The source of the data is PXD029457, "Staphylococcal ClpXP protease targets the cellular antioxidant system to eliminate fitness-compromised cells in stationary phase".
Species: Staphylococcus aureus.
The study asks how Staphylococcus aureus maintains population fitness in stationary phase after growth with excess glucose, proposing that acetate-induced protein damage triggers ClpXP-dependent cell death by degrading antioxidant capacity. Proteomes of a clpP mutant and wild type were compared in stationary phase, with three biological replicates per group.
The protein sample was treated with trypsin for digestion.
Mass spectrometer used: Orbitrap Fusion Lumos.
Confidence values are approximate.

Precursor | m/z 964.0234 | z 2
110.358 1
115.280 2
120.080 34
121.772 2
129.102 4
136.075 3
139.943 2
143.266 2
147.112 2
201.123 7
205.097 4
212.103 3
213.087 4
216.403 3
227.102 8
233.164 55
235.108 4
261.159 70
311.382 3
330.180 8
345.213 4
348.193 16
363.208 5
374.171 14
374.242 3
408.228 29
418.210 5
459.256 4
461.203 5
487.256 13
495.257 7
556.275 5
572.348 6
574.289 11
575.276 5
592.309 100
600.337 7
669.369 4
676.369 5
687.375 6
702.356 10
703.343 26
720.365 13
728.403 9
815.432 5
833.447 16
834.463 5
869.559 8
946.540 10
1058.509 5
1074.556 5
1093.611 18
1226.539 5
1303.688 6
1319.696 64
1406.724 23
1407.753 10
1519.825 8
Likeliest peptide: FIFLSPEFLLQPSNFK 0.99
Modifications: none
Calculated monoisotopic mass: 1926.0291 Da
Backbone bonds with an ion: 12 of 15
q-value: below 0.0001
Precursor neutral mass: 1926.032 Da
Residues the ladder does not order: F1-I2, P6-E7, N14-F15
Fragment ions: 120.080 (Imm-F); 129.102 (y1-H2O); 147.112 (y1); 201.123 (int LS); 227.102 (int PE); 233.164 (a2); 261.159 (b2); 330.180 (int FLS-H2O); 348.193 (int FLS); 374.171 (int PEF); 374.242 (int IFL); 408.228 (b3); 461.203 (int SPEF); 487.256 (int PEFL); 495.257 (y4); 575.276 (y5-NH3); 592.309 (y5); 600.337 (int PEFLL); 702.356 (y6-H2O); 703.343 (y6-NH3); 720.365 (y6); 815.432 (y7-H2O); 833.447 (y7); 946.540 (y8); 1093.611 (y9); 1319.696 (y11); 1406.724 (y12); 1519.825 (b13)